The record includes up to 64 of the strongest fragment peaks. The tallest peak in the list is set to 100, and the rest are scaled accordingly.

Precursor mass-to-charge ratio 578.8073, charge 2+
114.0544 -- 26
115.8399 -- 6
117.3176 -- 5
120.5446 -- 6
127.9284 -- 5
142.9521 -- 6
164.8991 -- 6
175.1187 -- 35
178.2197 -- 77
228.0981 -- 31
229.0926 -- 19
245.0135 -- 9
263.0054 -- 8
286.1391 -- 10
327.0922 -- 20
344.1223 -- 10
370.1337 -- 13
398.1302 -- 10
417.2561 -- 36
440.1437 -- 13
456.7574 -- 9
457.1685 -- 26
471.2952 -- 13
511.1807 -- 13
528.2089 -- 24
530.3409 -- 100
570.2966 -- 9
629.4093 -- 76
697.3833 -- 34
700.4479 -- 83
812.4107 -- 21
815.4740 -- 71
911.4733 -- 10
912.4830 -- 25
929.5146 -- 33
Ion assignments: y1 +R (175.1187); y2 +K[GG] (417.2561); y3 +L (530.3409); y4 +V (629.4093); y5 +A (700.4479); y6 +D (815.4740); y7 +N (929.5146); b1 +[Acetyl]-A (114.0544); b2 +N (228.0981); b4 +ND (457.1685); b5 +A (528.2089); y7-NH3 (912.4830); b4-NH3 (440.1437); b5-NH3 (511.1807); precursor-NH3++ (570.2966); NN internal (229.0926); DAV internal (286.1391); NND internal (344.1223)
ID: [Acetyl]-ANNDAVLK[GG]R 99%
Modifications: acetylation on the N-terminus and a diglycine remnant of ubiquitin on K8; Elemental formula: C47H81N17O17; Precursor mass error: +0.4 ppm; Backbone bonds with an ion: 8 of 8; Precursor neutral mass: 1155.600 Da

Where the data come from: Source species: Homo sapiens. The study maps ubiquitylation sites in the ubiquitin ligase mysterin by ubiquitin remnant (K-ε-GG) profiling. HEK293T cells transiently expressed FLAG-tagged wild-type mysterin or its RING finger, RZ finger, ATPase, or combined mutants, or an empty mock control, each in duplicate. Sample details: strain: HEK293T; material: cells; genotype: mysterin RZ finger mutant (H4509A) overexpression; extract: K-ε-GG ubiquitin remnant peptide enrichment. The sample was digested using trypsin. MS2 spectra: HCD, acquired on Orbitrap Fusion Lumos.